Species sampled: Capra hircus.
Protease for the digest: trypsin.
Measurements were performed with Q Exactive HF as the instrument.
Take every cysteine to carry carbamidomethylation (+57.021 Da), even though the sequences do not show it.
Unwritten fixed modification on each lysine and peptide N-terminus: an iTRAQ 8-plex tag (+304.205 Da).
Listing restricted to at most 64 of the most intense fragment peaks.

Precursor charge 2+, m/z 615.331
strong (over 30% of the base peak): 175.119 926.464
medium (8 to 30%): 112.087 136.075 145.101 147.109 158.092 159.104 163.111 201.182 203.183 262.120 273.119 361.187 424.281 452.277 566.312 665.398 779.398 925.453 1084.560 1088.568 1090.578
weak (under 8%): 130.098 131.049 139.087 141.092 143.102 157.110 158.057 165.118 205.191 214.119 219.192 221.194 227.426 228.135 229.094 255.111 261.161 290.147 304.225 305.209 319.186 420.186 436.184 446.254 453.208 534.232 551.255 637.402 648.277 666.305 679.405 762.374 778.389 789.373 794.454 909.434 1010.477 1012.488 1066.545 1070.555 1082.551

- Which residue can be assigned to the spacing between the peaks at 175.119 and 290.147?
  The separation is 115.028, consistent with aspartate (D) at residue mass 115.027.

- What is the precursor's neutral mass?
  1228.647 Da, i.e. (m/z − 1.00728) × 2.

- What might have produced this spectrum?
  #1 FLNNFDR, probability 0.90

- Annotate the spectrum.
  175.119 (y1); 452.277 (b1); 273.119 (y2-NH3); 158.092 (y1-NH3); 112.087 (immonium R-NH3); 424.281 (a1); 305.209 (whole tag); 290.147 (y2); 778.389 (y6); 648.277 (y5-NH3); 679.405 (b3); 420.186 (y3-NH3); 157.110 (y1-H2O); 534.232 (y4-NH3); 551.255 (y4)

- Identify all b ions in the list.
  b1 and b3.

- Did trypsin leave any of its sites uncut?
  None present.